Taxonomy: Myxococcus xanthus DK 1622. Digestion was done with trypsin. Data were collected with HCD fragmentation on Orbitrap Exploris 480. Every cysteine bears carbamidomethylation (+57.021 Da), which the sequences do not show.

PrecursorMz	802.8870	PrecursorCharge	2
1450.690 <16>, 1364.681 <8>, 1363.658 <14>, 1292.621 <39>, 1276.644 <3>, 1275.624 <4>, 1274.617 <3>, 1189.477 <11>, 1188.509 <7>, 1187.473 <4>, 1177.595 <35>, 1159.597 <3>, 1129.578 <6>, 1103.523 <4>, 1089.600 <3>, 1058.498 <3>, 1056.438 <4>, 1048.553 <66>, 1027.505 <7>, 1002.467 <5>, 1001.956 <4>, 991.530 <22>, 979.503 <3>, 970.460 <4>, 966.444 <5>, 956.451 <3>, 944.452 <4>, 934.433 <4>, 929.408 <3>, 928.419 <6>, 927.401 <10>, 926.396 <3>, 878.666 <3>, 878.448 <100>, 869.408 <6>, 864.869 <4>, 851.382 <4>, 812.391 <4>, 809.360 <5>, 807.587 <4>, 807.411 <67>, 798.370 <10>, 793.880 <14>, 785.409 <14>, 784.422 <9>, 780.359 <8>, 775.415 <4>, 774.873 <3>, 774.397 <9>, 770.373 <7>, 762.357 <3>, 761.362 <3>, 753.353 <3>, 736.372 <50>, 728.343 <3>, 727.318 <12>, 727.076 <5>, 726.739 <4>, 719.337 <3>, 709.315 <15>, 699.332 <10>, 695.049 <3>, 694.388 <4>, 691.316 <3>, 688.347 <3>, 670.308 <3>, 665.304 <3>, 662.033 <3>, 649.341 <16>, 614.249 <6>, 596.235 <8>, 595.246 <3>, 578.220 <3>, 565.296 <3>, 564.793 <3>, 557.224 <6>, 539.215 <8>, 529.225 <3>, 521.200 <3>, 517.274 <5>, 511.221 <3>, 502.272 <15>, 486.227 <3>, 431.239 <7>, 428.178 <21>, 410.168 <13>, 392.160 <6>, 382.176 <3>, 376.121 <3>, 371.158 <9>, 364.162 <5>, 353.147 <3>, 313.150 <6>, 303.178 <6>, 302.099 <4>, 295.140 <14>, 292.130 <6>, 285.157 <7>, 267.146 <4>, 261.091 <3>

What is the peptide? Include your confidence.
1. GPSADEGLAASFAQQR - high, 99%

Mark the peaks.
878.448 (y8), 807.411 (y7), 1048.553 (y10), 736.372 (y6), 1292.621 (y12), 1177.595 (y11), 991.530 (y9), 428.178 (b5), 1450.690 (y14), 649.341 (y5), 709.315 (b8-H2O), 502.272 (y4), 793.880 (p-H2O²⁺), 1363.658 (y13), 295.140 (b4-H2O), 410.168 (b5-H2O), 798.370 (b9), 371.158 (int PSAD), 539.215 (b6-H2O), 596.235 (b7-H2O), 780.359 (b9-H2O), 285.157 (a4), 431.239 (y3), 770.373 (a9), 869.408 (b10), 303.178 (y2), 313.150 (b4), 557.224 (b6), 851.382 (b10-H2O), 302.099 (int DEG), 1275.624 (y12-H2O isotope), 529.225 (a6), 1274.617 (y12-H2O)

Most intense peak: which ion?
The peak at m/z 878.448 is assigned to y8, which represents the last 8 residues (AASFAQQR), charge 1+.